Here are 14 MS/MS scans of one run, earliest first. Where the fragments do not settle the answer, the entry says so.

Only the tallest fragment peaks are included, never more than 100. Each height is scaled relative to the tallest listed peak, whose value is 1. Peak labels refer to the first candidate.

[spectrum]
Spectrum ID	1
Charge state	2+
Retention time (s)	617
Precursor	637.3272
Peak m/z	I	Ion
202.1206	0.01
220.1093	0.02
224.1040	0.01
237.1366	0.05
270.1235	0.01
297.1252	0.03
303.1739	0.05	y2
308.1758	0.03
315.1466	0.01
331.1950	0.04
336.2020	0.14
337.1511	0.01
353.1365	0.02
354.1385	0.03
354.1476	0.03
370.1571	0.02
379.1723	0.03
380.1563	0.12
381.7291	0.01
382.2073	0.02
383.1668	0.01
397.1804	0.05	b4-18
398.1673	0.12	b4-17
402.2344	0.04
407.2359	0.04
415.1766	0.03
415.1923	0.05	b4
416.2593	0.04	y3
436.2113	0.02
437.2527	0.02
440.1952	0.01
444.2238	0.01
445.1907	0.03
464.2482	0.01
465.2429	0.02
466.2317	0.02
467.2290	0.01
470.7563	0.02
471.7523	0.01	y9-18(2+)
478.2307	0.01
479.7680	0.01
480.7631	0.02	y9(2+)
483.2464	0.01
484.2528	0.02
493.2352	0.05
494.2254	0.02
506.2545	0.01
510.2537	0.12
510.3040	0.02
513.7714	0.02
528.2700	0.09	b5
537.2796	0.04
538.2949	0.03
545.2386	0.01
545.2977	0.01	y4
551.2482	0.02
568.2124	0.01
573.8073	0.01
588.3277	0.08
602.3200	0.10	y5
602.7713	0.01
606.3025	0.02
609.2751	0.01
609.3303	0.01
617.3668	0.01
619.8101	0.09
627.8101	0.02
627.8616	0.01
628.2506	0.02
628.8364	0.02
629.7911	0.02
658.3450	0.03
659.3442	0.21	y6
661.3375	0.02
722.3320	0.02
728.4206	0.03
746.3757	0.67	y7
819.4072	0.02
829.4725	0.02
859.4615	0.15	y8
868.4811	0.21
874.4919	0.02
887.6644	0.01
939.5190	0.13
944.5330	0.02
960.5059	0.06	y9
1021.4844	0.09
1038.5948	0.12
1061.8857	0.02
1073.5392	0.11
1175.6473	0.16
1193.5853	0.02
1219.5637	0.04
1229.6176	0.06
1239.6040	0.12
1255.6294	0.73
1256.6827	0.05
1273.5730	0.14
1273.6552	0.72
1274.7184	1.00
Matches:
1. QANTLSGGELQR: 99%
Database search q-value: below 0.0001
Likely interfering peptide: VHVAPLQQAPSK, 2+, precursor 637.86. Ions: y3 at 331.1950, b3 at 336.2020, y4 at 402.2344, b4 at 407.2359, y6 at 658.3450, y8 at 868.4811, y9 at 939.5190, b9 at 944.5330, y10 at 1038.5948, y11 at 1175.6473

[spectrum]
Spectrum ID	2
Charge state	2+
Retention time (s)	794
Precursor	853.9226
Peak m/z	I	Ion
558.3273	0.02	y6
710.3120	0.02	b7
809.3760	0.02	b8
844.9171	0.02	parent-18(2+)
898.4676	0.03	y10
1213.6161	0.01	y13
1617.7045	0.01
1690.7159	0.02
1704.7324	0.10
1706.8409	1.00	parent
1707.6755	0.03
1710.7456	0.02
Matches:
1. HIGADTDVPAGDIGVGGR: 60%

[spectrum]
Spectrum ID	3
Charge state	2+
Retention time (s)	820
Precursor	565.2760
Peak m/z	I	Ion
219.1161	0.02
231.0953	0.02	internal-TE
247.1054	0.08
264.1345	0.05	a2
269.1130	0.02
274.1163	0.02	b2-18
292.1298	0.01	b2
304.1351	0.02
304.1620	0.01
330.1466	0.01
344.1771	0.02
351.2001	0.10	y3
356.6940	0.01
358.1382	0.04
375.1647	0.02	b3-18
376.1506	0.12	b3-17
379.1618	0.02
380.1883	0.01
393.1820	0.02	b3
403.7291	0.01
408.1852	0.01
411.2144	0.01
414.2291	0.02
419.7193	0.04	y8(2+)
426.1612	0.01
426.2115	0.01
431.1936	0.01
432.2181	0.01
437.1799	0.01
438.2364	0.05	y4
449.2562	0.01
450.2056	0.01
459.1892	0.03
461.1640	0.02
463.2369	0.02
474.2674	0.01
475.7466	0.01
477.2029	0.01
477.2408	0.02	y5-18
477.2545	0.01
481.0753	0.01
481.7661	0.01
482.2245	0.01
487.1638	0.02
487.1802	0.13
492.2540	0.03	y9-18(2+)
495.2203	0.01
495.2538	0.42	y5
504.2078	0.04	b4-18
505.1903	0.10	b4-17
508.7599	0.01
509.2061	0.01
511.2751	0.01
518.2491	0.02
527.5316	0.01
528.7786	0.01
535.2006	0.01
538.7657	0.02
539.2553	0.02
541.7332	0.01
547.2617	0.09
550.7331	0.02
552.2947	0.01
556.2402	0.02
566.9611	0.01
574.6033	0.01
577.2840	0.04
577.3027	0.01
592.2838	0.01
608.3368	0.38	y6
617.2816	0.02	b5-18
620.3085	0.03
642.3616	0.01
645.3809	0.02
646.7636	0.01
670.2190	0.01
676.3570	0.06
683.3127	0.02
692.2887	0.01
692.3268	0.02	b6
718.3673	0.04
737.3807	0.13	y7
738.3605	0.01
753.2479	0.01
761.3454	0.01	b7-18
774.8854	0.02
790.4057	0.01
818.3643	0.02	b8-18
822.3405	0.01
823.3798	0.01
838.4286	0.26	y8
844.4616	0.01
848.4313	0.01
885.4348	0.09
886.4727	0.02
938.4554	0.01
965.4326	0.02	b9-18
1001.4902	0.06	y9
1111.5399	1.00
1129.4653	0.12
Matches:
1. QYTELGSGFK: 99%
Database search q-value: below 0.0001

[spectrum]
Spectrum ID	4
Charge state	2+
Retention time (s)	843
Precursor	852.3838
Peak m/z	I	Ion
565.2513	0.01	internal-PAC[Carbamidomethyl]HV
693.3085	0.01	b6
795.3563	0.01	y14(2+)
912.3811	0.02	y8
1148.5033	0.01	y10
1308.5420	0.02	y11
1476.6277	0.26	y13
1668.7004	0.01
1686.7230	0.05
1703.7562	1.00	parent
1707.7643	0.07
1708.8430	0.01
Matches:
1. NLPAC[Carbamidomethyl]HVDTGMGFER: 90%
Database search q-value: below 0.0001

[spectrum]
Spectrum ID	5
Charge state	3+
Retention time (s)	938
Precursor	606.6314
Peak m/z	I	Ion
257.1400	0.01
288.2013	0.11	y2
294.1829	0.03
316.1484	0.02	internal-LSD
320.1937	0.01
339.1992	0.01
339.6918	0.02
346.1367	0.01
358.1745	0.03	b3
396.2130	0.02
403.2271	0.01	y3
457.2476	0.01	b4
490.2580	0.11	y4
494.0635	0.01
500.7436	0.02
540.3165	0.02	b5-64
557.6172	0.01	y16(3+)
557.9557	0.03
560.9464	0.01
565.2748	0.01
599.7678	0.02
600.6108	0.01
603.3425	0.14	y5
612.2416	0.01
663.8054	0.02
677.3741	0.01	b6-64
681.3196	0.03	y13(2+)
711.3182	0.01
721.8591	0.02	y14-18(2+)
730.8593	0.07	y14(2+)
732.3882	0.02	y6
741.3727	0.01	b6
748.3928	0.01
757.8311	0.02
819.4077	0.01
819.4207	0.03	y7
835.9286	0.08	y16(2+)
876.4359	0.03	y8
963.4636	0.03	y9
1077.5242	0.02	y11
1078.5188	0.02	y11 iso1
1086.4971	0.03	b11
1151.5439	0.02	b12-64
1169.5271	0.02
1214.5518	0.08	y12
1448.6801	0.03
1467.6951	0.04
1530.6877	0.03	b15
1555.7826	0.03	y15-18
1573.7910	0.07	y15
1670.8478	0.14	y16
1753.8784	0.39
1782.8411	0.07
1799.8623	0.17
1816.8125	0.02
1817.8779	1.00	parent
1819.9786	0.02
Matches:
1. M[Oxidation]PLVFHGGSGSELSDIR: 99%
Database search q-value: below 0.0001

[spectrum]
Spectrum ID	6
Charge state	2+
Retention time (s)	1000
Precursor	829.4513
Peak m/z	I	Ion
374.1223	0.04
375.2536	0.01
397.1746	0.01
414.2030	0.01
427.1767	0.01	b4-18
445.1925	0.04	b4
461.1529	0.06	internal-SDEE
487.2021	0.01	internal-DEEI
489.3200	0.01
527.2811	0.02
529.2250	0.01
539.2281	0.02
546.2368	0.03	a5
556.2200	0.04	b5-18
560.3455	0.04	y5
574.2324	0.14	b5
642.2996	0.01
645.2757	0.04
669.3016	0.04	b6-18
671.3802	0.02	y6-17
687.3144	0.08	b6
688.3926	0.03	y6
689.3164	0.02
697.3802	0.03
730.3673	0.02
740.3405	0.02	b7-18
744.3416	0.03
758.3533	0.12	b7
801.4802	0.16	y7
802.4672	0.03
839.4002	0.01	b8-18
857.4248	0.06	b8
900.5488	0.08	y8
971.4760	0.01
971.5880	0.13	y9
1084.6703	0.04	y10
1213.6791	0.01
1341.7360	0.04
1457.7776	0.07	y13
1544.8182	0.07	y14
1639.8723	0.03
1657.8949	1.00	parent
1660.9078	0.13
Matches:
1. LSDEEIAVLQADVKK: 99%
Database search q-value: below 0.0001

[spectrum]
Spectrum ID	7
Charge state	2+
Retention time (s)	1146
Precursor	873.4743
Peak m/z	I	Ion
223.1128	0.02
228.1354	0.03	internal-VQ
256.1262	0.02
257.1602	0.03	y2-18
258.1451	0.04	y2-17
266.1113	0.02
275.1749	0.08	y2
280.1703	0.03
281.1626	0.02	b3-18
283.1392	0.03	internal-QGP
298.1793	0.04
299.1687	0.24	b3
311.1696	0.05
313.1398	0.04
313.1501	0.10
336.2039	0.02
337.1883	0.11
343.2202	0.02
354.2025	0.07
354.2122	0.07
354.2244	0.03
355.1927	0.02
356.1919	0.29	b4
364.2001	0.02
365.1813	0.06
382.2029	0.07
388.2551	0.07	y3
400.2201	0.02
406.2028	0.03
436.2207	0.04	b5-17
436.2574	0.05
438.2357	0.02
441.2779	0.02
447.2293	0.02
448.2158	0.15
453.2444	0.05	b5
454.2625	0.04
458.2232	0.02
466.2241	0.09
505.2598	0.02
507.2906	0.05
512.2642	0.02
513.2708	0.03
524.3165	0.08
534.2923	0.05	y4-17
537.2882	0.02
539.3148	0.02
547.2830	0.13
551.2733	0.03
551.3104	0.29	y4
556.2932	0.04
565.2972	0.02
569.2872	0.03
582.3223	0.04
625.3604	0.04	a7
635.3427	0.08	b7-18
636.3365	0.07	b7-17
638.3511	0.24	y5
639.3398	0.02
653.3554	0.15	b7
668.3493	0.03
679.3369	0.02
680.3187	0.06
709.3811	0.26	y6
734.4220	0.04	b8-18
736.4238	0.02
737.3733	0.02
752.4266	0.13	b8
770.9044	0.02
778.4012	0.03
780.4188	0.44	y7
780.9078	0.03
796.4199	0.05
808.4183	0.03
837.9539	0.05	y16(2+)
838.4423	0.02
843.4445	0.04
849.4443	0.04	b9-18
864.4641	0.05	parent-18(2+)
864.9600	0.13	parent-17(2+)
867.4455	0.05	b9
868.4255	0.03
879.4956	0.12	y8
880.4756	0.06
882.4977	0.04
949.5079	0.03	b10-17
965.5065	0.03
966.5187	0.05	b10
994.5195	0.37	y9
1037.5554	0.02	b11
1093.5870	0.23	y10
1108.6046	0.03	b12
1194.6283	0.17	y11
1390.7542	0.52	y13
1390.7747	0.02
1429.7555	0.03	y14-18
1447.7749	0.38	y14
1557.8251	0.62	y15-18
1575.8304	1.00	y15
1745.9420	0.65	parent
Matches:
1. AVQGPVTVDVAASYLQK: 99%
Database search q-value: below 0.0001

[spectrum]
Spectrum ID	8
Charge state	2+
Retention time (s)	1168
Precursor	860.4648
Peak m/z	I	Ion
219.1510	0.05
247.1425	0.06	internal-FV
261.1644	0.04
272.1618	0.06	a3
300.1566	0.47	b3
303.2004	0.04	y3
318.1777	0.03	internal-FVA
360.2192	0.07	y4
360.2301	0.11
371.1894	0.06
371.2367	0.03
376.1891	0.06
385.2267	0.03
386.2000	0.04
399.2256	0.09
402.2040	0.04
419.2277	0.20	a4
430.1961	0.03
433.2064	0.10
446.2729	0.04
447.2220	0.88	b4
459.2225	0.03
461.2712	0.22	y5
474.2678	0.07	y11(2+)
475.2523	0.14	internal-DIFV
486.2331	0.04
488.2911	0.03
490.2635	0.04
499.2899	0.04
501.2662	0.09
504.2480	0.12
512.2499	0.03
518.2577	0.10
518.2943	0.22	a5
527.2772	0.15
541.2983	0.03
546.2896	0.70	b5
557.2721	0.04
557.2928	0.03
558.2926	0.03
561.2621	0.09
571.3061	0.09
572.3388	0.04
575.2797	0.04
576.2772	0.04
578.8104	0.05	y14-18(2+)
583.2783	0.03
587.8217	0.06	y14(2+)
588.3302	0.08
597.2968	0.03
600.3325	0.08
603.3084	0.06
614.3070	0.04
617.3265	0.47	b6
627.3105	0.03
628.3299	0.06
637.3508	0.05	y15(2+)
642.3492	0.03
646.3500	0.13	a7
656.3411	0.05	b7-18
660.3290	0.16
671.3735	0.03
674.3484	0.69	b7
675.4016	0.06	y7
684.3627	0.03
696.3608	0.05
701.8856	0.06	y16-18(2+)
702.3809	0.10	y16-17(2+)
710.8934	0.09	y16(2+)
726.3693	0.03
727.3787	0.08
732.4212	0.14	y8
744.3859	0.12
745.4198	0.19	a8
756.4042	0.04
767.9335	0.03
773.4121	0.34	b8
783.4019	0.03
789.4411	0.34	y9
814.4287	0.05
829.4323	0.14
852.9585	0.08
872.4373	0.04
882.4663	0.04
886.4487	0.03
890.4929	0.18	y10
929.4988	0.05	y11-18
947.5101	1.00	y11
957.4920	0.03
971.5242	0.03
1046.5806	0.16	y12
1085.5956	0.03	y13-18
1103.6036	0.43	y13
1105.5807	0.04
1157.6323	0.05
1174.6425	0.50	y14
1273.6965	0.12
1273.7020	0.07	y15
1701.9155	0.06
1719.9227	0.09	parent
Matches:
1. ADIFVAGVGTGGTITGVGK: 99%
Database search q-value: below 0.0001

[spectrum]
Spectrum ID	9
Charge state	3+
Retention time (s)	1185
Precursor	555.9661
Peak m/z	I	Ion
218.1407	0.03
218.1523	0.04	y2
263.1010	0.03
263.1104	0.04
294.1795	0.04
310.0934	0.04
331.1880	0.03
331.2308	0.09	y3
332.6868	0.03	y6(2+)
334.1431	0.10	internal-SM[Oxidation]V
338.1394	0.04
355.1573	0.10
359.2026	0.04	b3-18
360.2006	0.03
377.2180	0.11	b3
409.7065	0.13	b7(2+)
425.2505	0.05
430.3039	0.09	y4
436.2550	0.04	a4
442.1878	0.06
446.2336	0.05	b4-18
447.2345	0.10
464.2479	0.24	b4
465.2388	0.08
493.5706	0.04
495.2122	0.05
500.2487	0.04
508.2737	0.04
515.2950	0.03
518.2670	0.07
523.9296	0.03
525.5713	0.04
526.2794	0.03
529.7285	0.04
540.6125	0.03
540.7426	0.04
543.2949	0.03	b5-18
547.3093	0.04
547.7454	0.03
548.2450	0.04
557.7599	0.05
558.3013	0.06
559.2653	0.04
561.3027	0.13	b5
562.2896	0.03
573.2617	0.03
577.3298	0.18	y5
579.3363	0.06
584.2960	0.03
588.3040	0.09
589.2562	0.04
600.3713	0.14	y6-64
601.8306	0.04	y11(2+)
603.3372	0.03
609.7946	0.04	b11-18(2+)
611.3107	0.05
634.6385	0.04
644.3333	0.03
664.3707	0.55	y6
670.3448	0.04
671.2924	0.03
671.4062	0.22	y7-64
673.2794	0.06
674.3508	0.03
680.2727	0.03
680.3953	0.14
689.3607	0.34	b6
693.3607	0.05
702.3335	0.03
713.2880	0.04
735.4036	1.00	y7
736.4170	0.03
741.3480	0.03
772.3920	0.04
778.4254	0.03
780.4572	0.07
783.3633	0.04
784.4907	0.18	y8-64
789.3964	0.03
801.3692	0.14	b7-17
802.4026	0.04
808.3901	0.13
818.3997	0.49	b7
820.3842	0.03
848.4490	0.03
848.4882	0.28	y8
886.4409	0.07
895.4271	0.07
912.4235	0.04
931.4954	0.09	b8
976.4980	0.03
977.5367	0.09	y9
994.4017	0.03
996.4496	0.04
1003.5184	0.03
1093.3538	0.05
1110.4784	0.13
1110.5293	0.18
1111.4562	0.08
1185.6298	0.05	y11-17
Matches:
1. KTFSPQEIASM[Oxidation]VLAK: 99%
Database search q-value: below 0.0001

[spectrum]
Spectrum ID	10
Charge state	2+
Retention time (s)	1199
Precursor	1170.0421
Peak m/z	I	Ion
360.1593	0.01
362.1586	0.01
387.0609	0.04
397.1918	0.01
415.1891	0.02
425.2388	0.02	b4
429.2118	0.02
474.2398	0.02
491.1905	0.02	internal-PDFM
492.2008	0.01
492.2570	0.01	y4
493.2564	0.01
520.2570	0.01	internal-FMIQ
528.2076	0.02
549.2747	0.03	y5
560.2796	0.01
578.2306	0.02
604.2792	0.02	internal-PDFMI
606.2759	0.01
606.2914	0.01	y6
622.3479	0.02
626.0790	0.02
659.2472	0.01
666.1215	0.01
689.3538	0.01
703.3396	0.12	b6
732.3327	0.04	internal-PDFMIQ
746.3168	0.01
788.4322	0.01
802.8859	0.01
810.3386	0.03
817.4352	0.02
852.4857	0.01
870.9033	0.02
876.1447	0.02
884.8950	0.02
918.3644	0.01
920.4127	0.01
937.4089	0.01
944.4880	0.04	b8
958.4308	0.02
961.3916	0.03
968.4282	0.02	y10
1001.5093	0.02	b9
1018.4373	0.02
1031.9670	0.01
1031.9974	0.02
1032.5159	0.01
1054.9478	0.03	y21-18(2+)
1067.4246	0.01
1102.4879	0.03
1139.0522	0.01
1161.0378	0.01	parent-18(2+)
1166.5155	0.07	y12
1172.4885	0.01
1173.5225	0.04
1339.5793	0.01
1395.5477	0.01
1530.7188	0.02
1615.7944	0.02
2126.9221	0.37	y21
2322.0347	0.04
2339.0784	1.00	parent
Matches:
1. VIPDFMIQGGDPTGTGM[Oxidation]GGPGYR: 90%
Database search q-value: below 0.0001

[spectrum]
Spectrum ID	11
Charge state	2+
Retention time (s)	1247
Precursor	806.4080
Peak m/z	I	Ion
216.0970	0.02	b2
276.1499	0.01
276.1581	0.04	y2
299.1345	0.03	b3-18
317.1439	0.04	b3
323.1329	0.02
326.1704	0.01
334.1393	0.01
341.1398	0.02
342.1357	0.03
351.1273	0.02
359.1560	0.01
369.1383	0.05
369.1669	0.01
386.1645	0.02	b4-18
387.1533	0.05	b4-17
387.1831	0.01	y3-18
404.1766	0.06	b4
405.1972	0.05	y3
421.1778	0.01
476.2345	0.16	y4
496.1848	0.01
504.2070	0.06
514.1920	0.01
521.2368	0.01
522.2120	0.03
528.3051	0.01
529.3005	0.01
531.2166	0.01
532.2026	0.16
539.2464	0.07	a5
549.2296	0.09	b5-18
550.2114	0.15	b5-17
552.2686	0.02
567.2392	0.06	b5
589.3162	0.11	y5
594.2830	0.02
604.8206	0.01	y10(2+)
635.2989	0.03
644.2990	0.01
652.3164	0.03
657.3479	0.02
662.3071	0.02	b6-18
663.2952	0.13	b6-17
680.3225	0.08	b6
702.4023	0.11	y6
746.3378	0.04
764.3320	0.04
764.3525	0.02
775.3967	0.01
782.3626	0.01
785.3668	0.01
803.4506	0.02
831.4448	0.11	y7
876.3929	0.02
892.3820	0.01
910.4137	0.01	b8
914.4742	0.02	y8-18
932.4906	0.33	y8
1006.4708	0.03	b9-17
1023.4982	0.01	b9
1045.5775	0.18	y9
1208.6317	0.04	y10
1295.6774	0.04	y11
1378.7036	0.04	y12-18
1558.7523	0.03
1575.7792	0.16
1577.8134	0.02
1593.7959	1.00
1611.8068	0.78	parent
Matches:
1. QSTSYITELLAEEK: 99%
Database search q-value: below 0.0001

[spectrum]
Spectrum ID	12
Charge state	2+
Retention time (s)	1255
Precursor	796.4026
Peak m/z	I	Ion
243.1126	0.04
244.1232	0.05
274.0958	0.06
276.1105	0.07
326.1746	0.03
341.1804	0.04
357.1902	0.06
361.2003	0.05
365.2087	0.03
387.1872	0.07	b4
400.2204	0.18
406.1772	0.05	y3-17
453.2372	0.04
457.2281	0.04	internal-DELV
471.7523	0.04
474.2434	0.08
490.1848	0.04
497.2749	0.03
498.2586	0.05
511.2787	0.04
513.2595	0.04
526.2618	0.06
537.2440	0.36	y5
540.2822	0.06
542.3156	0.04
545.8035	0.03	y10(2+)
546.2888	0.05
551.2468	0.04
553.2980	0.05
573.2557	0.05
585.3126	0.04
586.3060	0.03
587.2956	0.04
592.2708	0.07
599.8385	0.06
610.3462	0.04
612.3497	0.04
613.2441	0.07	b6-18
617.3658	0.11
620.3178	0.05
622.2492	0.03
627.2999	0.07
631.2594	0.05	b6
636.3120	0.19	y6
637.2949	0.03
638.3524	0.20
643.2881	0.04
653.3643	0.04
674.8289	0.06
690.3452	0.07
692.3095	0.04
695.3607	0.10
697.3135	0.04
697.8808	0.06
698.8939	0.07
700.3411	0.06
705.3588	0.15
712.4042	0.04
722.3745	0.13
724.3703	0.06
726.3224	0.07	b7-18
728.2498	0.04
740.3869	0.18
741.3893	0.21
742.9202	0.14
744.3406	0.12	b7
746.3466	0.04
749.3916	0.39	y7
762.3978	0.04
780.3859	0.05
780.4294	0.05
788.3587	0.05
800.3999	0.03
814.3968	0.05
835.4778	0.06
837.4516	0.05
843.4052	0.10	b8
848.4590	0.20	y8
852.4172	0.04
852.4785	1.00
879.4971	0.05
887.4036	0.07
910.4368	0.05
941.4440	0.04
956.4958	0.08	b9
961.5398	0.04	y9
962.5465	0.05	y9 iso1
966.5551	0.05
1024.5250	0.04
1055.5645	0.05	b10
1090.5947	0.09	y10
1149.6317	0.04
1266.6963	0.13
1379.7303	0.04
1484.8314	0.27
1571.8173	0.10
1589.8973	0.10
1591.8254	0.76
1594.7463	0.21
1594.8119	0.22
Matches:
1. TGDIDELVLVGGM[Oxidation]TR: 99%
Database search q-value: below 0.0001

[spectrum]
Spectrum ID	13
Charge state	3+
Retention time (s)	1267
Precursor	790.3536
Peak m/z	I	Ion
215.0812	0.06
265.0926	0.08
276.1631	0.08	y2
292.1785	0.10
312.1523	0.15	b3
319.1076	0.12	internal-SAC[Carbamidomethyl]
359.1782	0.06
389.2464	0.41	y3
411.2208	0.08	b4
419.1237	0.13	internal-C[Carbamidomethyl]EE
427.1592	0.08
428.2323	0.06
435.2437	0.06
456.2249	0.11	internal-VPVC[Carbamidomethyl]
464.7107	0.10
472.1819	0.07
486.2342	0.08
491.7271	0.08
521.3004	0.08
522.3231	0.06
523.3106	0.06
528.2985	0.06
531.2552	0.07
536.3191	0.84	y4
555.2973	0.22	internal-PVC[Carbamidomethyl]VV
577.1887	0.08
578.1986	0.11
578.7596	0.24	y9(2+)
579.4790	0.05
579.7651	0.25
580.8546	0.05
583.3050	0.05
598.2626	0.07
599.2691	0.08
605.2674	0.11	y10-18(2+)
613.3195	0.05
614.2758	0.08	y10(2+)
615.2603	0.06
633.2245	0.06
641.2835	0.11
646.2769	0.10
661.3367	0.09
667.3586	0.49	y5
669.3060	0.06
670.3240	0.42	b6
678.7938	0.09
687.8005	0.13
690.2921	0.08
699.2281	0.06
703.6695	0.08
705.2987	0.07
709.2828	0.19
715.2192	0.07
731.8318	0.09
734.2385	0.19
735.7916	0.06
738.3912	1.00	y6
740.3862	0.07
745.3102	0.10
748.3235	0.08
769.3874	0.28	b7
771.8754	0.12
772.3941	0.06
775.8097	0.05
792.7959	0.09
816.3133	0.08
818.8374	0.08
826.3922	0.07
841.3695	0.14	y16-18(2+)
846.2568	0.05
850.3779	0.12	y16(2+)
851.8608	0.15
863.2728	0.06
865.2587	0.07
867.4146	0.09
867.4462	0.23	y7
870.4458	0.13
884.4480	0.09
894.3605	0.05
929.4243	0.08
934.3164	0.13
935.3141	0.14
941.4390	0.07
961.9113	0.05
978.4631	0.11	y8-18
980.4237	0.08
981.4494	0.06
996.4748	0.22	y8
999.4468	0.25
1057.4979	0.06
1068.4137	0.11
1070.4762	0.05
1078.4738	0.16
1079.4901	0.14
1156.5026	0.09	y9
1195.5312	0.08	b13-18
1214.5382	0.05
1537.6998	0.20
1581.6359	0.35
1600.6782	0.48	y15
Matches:
1. DVPVC[Carbamidomethyl]VVGGGDSAC[Carbamidomethyl]EEAMFLTR: 99%
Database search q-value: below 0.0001

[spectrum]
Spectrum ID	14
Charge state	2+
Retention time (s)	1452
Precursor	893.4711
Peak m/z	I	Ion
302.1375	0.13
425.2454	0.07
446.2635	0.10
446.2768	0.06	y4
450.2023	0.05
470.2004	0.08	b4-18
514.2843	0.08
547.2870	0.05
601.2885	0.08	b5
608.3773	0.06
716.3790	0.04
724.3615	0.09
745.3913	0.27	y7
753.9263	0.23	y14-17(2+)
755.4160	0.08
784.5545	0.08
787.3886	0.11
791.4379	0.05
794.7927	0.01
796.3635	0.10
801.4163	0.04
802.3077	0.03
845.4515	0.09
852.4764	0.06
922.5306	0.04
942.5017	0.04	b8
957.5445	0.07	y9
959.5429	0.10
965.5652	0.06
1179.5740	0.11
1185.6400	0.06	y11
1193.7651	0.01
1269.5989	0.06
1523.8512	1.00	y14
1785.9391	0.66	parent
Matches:
1. DFPQIDILVNNAGITR: 90%
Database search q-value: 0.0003

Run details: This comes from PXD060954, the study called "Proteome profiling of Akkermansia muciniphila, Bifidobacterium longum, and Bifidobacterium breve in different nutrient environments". This one is from Akkermansia muciniphila ATCC BAA-835. Sample details: strain: ATCC BAA-835; treatment: monoculture; medium: BHI base medium; material: cell pellet; time: 24 h. The protein sample was treated with trypsin for digestion. The peptides were measured on timsTOF Pro.